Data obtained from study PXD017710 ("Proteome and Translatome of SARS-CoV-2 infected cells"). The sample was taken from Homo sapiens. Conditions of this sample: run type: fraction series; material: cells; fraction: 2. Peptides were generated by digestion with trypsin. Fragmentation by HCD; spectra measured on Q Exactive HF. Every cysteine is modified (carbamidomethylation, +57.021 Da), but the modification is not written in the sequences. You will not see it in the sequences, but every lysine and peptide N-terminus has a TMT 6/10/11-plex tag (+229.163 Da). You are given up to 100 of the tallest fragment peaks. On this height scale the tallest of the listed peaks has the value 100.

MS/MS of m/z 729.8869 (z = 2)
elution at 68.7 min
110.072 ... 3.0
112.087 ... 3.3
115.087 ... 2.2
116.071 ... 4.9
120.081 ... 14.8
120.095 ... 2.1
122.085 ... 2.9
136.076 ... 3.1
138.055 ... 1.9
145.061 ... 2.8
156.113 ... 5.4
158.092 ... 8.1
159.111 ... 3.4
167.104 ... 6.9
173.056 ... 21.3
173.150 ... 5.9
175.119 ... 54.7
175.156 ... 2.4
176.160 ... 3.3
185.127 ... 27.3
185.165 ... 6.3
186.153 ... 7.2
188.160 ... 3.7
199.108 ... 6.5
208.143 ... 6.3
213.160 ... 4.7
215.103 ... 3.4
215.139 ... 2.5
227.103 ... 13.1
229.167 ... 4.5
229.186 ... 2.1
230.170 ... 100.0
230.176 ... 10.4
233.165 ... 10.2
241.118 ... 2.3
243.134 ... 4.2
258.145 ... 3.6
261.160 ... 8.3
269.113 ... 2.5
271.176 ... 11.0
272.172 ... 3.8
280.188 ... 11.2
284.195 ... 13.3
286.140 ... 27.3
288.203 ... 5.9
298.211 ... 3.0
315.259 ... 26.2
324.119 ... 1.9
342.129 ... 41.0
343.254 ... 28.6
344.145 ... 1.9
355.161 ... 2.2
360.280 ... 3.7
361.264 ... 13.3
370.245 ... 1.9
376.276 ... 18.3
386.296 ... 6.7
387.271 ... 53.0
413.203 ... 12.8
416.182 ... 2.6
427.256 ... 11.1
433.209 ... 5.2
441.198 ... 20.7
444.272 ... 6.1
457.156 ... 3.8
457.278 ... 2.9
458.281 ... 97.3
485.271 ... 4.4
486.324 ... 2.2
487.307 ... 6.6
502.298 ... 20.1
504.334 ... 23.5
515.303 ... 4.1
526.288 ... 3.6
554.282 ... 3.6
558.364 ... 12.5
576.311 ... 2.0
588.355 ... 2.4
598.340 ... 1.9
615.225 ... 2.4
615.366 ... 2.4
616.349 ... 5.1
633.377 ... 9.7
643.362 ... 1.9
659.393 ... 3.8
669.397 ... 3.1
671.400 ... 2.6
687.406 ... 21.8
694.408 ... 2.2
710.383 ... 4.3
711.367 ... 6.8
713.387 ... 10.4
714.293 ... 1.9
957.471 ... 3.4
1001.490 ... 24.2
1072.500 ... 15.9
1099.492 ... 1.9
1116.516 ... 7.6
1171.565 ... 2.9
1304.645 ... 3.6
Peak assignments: y1 175.12 | y2 288.20 | y3 387.27 | y4 502.30 | y9 1001.49 | y10 1116.52 | b1 343.25 | b2 458.28 | b3 515.30 | b4 616.35 | b7 957.47 | b8 1072.50 | b9 1171.57 | y1-NH3 158.09 | y2-NH3 271.18 | y3-NH3 370.25 | y4-NH3 485.27 | y6-H2O 710.38 | y6-NH3 711.37 | y10-NH3 1099.49 | b4-H2O 598.34 | a1 315.26 | a3 487.31 | a4 588.36 | internal DPE-H2O 324.12 | internal DPE 342.13 | internal EDV 344.15 | internal PEDV 441.20 | internal DPED 457.16 | internal PEDVI 554.28 | imm. R-NH3 112.09 | whole tag 230.17
Sequence: LN(deam)GTDPEDVIR - confident, 99%
Theoretical neutral mass: 1457.7565 Da | Error: +1.9 ppm | Neutral mass: 1457.759 Da | Residues whose order the peaks leave open: D5-E7